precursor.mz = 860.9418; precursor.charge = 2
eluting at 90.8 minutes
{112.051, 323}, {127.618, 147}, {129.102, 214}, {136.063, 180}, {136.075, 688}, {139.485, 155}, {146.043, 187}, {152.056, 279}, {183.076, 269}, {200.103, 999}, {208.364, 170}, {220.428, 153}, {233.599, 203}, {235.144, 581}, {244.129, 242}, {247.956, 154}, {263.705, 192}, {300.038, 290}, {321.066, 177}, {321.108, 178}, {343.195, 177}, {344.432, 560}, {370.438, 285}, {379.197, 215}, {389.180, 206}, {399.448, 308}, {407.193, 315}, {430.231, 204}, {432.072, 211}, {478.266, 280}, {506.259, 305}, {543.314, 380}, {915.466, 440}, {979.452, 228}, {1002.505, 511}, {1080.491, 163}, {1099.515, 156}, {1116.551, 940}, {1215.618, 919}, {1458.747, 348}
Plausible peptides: {"VYSGVVNSGDTVLN(-nh3)SVK": "70%", "other": "30%"}
Measured neutral mass: 1719.869 Da
Fragment ions:
y1-H2O	129.102
immonium Y	136.075
a2	235.144
internal-SGV	244.129
internal-SGVV	343.195
a4	379.197
b4-H2O	389.180
b4	407.193
y4	430.231
a5	478.266
b5	506.259
y5	543.314
y9	915.466
y10	1002.505
y11-NH3	1099.515
y11	1116.551
y12	1215.618
y15	1458.747

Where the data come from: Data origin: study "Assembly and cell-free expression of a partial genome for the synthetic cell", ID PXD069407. Recorded for this sample: material: cell-free expression reaction (PURE system); time: 16 h at 37 °C; extract: tryptic digest. Enzyme used for proteolysis: trypsin. Run on Q Exactive.